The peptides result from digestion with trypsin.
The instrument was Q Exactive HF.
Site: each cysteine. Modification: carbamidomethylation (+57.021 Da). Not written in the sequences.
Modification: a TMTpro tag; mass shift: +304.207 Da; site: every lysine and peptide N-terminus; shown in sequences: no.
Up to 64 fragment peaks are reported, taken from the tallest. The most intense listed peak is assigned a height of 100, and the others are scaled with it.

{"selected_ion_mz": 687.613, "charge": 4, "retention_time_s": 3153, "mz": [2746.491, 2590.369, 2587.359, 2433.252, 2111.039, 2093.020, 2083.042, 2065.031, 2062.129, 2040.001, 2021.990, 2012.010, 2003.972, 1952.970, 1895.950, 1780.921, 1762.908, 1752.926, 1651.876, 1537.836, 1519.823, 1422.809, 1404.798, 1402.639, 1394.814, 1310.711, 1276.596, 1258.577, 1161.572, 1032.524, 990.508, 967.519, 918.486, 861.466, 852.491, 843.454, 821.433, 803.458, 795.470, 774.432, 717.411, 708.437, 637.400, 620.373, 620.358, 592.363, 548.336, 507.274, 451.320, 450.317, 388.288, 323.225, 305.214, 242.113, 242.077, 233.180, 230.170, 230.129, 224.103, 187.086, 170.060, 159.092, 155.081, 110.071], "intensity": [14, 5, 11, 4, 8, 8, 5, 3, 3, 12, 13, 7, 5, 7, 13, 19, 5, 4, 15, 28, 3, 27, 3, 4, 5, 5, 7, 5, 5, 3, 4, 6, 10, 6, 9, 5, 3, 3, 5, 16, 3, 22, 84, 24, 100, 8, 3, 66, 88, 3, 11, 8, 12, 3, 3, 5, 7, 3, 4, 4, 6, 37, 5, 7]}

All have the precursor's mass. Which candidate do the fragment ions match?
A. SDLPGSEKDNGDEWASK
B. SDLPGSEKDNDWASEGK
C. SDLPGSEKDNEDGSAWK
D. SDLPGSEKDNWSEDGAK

Answer C: SDLPGSEKDNEDGSAWK. Counting the matched b and y ions gives 12 for A, 12 for B, 20 for C and 10 for D.

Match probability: 0.99
Annotation: 451.32 = y1 | 637.40 = y2 | 708.44 = y3 | 795.47 = y4 | 852.49 = y5 | 967.52 = y6 | 507.27 = b2 | 620.36 = b3 | 717.41 = b4 | 774.43 = b5 | 861.47 = b6 | 990.51 = b7 | 1422.81 = b8 | 1537.84 = b9 | 1651.88 = b10 | 1780.92 = b11 | 1895.95 = b12 | 1952.97 = b13 | 2040.00 = b14 | 2111.04 = b15 | 620.37 = y2-NH3 | 843.45 = b6-H2O | 1404.80 = b8-H2O | 1519.82 = b9-H2O | 1762.91 = b11-H2O | 2021.99 = b14-H2O | 2093.02 = b15-H2O | 592.36 = a3 | 1394.81 = a8 | 1752.93 = a11 | 2012.01 = a14 | 2083.04 = a15 | 155.08 = int. PG | 224.10 = int. PGS-H2O | 242.11 = int. PGS | 548.34 = int. KD | 803.46 = int. PGSEK | 918.49 = int. PGSEKD | 159.09 = imm W | 305.21 = whole tag